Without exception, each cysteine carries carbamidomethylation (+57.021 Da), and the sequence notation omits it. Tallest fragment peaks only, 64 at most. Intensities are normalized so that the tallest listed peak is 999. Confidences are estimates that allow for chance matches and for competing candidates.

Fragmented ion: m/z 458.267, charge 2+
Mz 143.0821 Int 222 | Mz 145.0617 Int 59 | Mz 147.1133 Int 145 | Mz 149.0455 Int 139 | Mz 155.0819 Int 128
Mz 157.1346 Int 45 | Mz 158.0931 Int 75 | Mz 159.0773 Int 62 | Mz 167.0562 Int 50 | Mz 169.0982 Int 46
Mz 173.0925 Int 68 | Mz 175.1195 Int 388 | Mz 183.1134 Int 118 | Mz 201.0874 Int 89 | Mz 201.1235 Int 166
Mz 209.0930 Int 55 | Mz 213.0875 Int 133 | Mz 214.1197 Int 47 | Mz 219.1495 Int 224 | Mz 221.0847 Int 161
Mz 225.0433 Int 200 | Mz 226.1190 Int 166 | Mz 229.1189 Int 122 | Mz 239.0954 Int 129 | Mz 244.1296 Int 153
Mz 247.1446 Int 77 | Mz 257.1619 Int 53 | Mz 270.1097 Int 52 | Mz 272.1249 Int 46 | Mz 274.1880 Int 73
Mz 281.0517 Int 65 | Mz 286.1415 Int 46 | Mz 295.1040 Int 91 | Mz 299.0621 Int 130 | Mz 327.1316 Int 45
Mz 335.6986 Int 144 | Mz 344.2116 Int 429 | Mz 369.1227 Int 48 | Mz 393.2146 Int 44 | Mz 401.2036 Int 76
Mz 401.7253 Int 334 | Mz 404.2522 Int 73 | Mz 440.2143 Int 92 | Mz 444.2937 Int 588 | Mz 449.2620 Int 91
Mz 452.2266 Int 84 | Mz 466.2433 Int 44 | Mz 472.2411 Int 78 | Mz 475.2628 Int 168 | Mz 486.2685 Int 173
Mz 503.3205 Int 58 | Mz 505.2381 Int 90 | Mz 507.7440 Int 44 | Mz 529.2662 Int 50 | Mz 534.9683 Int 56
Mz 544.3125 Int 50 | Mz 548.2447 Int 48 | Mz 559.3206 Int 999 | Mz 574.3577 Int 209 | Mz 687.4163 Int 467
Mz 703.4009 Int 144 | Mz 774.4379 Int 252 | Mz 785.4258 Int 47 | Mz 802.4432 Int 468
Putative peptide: LDKDGIVR (0.99)
Modifications: none | Elemental formula: C39H70N12O13 | Intensity explained: 51% | Bond coverage: 7 of 7 | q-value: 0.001 | Observed mass: 914.519 Da | Termini: one end was not made by the enzyme | Residues the ladder does not order: none
Interpreted peaks:
mz,ion
559.3206,y5
444.2937,y4
802.4432,y7
687.4163,y6
344.2116,y6++
175.1195,y1
401.7253,y7++
201.1235,a2
244.1296,internal DK
335.6986,y6-NH3++
229.1189,b2
449.2620,p-H2O++
472.2411,b4
158.0931,y1-NH3
274.1880,y2
257.1619,y2-NH3
529.2662,b5
286.1415,internal DGI
393.2146,y7-NH3++

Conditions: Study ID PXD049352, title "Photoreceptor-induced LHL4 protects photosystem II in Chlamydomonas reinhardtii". Sample species: Chlamydomonas reinhardtii. Enzyme: trypsin. Mass spectrometer: Orbitrap Exploris 480.